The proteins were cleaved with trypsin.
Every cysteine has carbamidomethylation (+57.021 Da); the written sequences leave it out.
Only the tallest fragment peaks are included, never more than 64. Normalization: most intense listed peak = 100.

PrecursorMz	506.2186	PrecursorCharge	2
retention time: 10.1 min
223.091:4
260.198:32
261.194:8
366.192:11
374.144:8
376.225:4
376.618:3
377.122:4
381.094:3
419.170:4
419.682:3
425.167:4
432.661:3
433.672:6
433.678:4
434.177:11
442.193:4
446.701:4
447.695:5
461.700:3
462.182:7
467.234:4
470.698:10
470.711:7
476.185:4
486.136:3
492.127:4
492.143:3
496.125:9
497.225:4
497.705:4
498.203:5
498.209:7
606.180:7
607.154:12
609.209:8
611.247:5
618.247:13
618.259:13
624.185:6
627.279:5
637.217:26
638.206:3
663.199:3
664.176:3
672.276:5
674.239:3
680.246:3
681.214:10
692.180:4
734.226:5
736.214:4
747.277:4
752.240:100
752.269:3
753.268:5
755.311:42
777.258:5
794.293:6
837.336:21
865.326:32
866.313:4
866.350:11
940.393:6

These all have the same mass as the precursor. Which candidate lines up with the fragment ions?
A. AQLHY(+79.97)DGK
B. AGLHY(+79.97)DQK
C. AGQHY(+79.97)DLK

C = AGQHY(+79.97)DLK. b and y ion matches: 3 for A, 4 for B and 10 for C.

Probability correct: 0.99
Fragment assignments: 752.240 -> b6, 755.311 -> y5, 260.198 -> y2, 865.326 -> b7, 637.217 -> b5, 837.336 -> a7, 618.259 -> y4, 866.350 -> y6-NH3, 470.698 -> y7²⁺, 496.125 -> int. HY(+79.97)D, 609.209 -> int. HY(+79.97)DL, 462.182 -> y7-NH3²⁺, 940.393 -> y7, 624.185 -> int. QHY(+79.97)D, 734.226 -> b6-H2O, 498.203 -> p-NH3²⁺ M+1, 497.705 -> p-NH3²⁺, 442.193 -> y6²⁺, 433.678 -> y6-NH3²⁺, 376.618 -> b6²⁺, 381.094 -> int. HY(+79.97), 461.700 -> y7-H2O²⁺